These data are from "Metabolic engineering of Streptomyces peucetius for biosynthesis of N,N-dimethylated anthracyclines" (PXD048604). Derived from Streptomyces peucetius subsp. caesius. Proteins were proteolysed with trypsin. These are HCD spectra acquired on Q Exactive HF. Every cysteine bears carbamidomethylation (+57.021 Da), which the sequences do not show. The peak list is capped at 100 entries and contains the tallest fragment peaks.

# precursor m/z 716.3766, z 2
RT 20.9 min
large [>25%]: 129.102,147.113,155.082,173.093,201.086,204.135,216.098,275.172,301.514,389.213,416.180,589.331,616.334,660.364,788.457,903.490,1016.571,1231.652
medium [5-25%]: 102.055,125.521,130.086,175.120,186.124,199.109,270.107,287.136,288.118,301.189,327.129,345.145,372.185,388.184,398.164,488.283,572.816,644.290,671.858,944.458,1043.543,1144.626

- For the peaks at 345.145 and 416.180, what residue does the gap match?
  The distance between the peaks is 71.035, which fits the residue mass of alanine (A), 71.037.

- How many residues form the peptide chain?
  15 amino acid residues.

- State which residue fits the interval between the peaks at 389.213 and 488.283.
  The gap equals 99.070 and corresponds to valine (V), which has a residue mass of 99.068.

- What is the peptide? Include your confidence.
  AESGAIDKATVNAGK (firm, 99%)

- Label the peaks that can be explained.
  imm. E: 102.055
y1-H2O: 129.102
y1-NH3: 130.086
y1: 147.113
a2: 173.093
y2-H2O: 186.124
b2: 201.086
y2: 204.135
internal SGA: 216.098
b3-H2O: 270.107
y3: 275.172
b3: 288.118
internal KAT: 301.189
b4-H2O: 327.129
b4: 345.145
y4-NH3: 372.185
a5: 388.184
y4: 389.213
b5-H2O: 398.164
b5: 416.180
y5: 488.283
y12++: 572.816
y6: 589.331
y13++: 616.334
b7: 644.290
y7: 660.364
y14-H2O++: 671.858
y8: 788.457
y9: 903.490
b10: 944.458
y10: 1016.571
b11: 1043.543
y12: 1144.626
y13: 1231.652

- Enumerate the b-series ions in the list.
  b2, b3, b4, b5, b7, b10 and b11.

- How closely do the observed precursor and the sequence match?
  We calculate m/z 716.3755, so the error is +1.5 ppm.

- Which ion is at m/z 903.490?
  That peak, m/z 903.490, is y9: the last 9 residues (DKATVNAGK), charge 1+.